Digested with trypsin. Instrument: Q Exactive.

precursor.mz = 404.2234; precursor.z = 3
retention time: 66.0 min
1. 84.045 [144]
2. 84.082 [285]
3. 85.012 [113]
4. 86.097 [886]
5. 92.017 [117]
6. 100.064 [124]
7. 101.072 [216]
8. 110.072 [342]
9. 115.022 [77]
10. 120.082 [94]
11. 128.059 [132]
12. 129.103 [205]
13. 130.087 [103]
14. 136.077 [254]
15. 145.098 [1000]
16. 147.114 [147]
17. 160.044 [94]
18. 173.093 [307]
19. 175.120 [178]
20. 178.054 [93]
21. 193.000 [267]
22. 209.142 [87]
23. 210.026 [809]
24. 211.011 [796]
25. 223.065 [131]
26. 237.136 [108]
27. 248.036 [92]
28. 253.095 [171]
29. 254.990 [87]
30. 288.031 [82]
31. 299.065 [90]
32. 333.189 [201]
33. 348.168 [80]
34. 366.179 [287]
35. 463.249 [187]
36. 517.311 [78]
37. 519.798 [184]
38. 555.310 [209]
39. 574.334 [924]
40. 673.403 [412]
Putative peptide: TALDHVGAITGR
How sure: near certain
Mods: none; Formula: C51H87N17O17; Theoretical neutral mass: 1209.6466 Da; Explained intensity: 53%; Bond coverage: 8 of 11; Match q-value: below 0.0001; Precursor neutral mass: 1209.648 Da
Explained peaks: 145.098 [a_2], 574.334 [y_6], 86.097 [L/I immonium], 673.403 [y_7], 110.072 [H immonium], 173.093 [b_2], 366.179 [LDH internal], 555.310 [y_11^2], 333.189 [y_3], 463.249 [y_9^2], 175.120 [y_1], 253.095 [DH internal], 237.136 [HV internal], 209.142 [HV-28 internal], 517.311 [y_5]